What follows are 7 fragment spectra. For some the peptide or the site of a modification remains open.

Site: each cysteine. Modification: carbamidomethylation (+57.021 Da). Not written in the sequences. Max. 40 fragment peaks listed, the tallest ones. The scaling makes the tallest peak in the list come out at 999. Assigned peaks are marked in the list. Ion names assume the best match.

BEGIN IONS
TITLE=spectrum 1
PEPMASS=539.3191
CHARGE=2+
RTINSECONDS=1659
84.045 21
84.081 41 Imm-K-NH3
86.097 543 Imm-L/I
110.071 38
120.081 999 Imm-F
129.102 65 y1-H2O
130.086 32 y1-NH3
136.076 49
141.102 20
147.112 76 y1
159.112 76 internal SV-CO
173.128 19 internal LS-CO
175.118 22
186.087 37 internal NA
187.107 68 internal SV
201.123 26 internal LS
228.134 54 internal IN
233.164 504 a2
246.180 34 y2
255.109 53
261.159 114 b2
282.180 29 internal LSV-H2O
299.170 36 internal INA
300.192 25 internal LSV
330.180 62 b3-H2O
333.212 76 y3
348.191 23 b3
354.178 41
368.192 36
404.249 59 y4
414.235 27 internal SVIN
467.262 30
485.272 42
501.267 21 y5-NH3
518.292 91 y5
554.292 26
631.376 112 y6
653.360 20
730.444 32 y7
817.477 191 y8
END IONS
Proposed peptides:
1. FLSVINASVK (confidence 99%)

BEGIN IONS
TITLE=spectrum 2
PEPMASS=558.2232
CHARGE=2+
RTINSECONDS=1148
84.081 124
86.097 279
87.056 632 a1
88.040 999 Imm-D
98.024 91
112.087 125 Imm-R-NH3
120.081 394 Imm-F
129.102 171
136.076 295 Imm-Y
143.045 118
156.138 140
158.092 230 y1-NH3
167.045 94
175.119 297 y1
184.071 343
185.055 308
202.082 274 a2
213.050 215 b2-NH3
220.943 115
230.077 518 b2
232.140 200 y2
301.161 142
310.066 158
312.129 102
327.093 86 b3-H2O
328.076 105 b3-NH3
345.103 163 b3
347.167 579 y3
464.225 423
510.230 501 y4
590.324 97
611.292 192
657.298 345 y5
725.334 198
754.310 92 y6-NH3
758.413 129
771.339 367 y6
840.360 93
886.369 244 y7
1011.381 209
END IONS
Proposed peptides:
1. NDDNFYS(+27.99)GR (confidence 90%)

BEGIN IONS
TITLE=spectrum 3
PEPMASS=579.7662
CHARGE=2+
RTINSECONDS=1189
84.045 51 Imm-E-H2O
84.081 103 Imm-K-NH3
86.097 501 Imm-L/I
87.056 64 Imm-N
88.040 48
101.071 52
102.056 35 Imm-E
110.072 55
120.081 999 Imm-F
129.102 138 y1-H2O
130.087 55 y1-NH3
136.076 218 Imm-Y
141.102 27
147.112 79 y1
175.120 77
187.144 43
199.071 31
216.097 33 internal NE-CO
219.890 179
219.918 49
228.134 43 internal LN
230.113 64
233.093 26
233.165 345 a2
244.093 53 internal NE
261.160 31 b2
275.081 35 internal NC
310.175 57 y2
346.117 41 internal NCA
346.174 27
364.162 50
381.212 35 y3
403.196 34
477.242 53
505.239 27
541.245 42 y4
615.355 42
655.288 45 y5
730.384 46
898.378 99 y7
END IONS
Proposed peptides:
1. FLNENCAYK (confidence 95%)

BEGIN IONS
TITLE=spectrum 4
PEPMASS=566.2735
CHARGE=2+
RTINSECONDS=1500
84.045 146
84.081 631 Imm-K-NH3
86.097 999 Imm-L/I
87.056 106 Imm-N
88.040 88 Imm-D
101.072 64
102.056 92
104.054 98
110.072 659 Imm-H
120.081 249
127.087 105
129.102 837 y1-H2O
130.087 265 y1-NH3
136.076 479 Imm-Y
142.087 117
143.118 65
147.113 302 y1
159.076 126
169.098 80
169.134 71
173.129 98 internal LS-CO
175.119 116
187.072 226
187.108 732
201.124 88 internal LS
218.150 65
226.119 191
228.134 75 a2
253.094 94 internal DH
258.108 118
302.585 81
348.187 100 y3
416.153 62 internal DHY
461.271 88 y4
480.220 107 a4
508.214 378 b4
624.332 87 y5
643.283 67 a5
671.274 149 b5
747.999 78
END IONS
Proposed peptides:
1. (+27.99)-NLDHYLSNK (confidence 60%)
2. other (confidence 40%)

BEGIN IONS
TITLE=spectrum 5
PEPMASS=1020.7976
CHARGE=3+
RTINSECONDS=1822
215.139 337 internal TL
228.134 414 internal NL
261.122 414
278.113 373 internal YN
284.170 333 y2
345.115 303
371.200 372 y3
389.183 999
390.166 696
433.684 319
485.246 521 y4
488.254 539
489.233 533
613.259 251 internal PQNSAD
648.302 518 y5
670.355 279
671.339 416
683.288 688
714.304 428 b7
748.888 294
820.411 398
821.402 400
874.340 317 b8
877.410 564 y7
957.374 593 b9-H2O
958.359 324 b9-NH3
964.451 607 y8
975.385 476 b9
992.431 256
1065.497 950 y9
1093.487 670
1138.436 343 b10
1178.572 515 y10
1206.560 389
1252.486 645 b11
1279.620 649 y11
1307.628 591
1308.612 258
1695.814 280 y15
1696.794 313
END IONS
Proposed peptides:
1. TPQNSADCTYNLS(+27.99)STLTLTSTQYNSHK (confidence 20%)
2. TPQNSADCTYNLSS(+27.99)TLTLTSTQYNSHK (confidence 20%)
3. TPQNSADCTYNLSST(+27.99)LTLTSTQYNSHK (confidence 15%)
4. TPQNSADCTYNLSSTLT(+27.99)LTSTQYNSHK (confidence 10%)
5. other (confidence 35%)
The peaks do not settle the modification site.

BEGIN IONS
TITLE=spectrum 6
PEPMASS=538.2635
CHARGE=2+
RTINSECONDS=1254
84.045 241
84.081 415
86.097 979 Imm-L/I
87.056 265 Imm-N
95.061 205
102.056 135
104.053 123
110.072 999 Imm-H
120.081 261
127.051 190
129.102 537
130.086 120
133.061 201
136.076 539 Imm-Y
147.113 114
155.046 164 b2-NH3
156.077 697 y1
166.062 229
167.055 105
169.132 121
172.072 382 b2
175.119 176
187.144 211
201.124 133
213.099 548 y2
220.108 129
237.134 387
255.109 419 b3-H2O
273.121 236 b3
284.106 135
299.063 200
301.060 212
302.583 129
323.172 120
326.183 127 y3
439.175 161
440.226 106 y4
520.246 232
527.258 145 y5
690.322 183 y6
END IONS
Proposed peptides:
1. GNTLYSNIGH (confidence 99%)

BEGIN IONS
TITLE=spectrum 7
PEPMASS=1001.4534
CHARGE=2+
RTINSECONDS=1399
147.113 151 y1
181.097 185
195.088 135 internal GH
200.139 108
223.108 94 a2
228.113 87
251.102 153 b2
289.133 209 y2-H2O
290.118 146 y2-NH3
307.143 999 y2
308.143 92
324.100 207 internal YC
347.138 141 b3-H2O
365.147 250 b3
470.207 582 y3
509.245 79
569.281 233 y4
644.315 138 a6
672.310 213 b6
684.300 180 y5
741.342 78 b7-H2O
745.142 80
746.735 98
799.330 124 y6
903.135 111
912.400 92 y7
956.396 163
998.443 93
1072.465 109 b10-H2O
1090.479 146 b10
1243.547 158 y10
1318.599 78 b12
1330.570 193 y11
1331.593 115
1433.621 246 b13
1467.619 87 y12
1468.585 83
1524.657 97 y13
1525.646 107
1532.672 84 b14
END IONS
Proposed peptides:
1. YSNIGHSTTELDDVYCK (confidence 90%)

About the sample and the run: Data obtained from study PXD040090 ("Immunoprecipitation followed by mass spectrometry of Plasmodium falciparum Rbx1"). Organism of origin: Plasmodium falciparum 3D7. The digestion used trypsin. Measured on Q Exactive HF (HCD).